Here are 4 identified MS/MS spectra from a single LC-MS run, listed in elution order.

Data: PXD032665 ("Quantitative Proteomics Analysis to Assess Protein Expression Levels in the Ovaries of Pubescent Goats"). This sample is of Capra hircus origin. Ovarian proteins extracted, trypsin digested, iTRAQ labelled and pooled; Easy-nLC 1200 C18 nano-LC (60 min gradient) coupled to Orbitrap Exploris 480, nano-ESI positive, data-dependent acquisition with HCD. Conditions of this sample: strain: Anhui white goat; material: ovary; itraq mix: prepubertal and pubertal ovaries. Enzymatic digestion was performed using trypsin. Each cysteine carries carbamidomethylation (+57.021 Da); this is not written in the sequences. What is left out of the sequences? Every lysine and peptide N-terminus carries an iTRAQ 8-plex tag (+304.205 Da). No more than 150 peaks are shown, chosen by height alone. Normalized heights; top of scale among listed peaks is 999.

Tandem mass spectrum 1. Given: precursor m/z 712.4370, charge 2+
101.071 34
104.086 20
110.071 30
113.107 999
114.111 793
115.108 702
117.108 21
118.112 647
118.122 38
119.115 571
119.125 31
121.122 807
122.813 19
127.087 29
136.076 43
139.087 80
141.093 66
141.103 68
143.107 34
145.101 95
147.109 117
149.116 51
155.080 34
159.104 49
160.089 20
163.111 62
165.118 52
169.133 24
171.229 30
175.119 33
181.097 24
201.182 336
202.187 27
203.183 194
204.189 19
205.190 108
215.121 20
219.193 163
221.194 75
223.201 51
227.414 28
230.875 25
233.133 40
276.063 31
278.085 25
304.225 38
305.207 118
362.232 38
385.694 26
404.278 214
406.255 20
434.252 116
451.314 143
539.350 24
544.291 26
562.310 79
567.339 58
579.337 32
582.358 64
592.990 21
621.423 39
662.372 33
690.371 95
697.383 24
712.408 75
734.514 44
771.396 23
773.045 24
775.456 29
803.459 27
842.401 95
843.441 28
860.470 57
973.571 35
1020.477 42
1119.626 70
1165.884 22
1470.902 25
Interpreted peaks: 101.071 -> immonium Q | 113.107 -> reporter ion | 114.111 -> reporter ion | 115.108 -> reporter ion | 117.108 -> reporter ion | 118.112 -> reporter ion | 118.122 -> reporter ion | 119.115 -> reporter ion | 121.122 -> reporter ion | 406.255 -> a1 | 434.252 -> b1 | 451.314 -> y1 | 562.310 -> b2 | 621.423 -> y3 | 662.372 -> a3 | 690.371 -> b3 | 734.514 -> y4 | 775.456 -> a4 | 803.459 -> b4 | 843.441 -> b5-NH3 | 860.470 -> b5 | 973.571 -> b6
Interpretation: EQQLGLK 95%

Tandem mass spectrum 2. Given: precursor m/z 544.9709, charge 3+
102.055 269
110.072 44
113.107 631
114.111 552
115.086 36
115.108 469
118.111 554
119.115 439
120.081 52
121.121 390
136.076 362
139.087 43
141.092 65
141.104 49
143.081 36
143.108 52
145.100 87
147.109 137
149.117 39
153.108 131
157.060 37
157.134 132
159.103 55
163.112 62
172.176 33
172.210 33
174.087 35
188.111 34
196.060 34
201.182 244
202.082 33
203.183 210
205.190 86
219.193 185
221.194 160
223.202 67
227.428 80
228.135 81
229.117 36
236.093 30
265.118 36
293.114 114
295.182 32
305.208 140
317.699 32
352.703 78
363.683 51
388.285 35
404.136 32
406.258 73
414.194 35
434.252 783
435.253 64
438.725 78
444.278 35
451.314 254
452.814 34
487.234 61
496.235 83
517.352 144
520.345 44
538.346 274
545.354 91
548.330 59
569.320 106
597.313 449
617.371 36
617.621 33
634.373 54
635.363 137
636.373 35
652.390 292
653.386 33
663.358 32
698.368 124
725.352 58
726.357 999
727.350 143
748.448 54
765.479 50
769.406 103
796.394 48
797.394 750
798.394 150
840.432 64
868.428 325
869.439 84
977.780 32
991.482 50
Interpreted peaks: 102.055 -> immonium E | 113.107 -> reporter ion | 114.111 -> reporter ion | 115.086 -> int(AA-CO) | 115.108 -> reporter ion | 118.111 -> reporter ion | 119.115 -> reporter ion | 121.121 -> reporter ion | 136.076 -> immonium Y | 143.081 -> int(AA) | 174.087 -> int(NS-CO) | 202.082 -> int(NS) | 228.135 -> int(LN) | 305.208 -> whole tag | 406.258 -> a1 | 434.252 -> b1 | 435.253 -> b1 13C | 451.314 -> y1 | 538.346 -> y2 | 569.320 -> a2 | 597.313 -> b2 | 634.373 -> y3-H2O | 635.363 -> y3-NH3 | 652.390 -> y3 | 698.368 -> a3 | 726.357 -> b3 | 748.448 -> y4-NH3 | 765.479 -> y4 | 797.394 -> b4 | 798.394 -> b4 13C | 840.432 -> a5 | 868.428 -> b5 | 869.439 -> b5 13C
Interpretation: EYEAALNSK 99%

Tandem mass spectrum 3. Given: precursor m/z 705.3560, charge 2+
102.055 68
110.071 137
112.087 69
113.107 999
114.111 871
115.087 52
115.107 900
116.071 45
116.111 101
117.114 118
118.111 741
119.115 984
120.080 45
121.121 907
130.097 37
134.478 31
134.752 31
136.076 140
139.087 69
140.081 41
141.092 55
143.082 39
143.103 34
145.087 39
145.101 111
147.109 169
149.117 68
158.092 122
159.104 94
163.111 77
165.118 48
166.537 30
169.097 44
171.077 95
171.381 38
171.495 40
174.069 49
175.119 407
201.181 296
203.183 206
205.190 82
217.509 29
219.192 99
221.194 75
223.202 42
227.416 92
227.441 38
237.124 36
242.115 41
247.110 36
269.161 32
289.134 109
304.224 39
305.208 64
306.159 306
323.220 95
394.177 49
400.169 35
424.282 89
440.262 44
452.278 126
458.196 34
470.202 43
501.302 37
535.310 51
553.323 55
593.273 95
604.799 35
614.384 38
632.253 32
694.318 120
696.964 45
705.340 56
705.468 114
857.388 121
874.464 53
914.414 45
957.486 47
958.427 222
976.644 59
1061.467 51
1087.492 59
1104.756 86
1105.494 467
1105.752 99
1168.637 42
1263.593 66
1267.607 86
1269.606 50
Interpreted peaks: 102.055 -> immonium E | 112.087 -> immonium R-NH3 | 113.107 -> reporter ion | 114.111 -> reporter ion | 115.107 -> reporter ion | 116.111 -> reporter ion | 117.114 -> reporter ion | 118.111 -> reporter ion | 119.115 -> reporter ion | 121.121 -> reporter ion | 136.076 -> immonium Y | 158.092 -> y1-NH3 | 175.119 -> y1 | 289.134 -> y2-NH3 | 306.159 -> y2 | 424.282 -> a1 | 452.278 -> b1 | 535.310 -> b2-H2O | 553.323 -> b2 | 593.273 -> y5 | 694.318 -> y6 | 857.388 -> y7 | 874.464 -> b5 | 957.486 -> b6-H2O | 958.427 -> y8
Interpretation: FTYTGTEMR 99%

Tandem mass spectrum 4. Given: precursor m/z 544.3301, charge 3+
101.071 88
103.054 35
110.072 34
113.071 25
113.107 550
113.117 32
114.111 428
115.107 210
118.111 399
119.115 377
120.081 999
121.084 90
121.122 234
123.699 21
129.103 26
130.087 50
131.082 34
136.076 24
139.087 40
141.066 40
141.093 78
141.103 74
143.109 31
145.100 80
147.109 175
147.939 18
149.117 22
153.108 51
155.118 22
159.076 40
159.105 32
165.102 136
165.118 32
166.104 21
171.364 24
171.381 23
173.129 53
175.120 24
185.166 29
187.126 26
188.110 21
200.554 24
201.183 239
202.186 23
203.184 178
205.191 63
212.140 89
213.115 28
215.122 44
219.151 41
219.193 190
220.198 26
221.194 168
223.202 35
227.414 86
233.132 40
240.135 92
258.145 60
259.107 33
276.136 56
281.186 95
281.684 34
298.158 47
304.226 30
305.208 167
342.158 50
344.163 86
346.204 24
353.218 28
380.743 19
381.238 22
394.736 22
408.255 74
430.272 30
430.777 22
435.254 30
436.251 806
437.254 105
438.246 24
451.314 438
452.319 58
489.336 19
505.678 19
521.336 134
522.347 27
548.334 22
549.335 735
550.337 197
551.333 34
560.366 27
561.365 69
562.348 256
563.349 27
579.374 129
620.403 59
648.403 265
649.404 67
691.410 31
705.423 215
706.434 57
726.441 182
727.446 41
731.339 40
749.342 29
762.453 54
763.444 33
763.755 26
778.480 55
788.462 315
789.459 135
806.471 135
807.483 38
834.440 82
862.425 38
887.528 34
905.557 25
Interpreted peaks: 101.071 -> immonium Q | 113.107 -> reporter ion | 113.117 -> reporter ion | 114.111 -> reporter ion | 115.107 -> reporter ion | 118.111 -> reporter ion | 119.115 -> reporter ion | 121.122 -> reporter ion | 131.082 -> int(GT-CO) | 141.066 -> int(GT-H2O) | 159.076 -> int(GT) | 240.135 -> int(VGT-H2O) | 258.145 -> int(VGT) | 305.208 -> whole tag | 408.255 -> a1 | 436.251 -> b1 | 437.254 -> b1 13C | 451.314 -> y1 | 452.319 -> y1 13C | 521.336 -> a2 | 549.335 -> b2 | 550.337 -> b2 13C | 561.365 -> y2-H2O | 562.348 -> y2-NH3 | 563.349 -> y2-NH3 13C | 579.374 -> y2 | 620.403 -> a3 | 648.403 -> b3 | 649.404 -> b3 13C | 705.423 -> b4 | 726.441 -> y3 | 727.446 -> y3 13C | 778.480 -> a5 | 788.462 -> b5-H2O | 789.459 -> b5-H2O 13C | 806.471 -> b5 | 887.528 -> b6-H2O
Interpretation: MLVGTVFQK 99%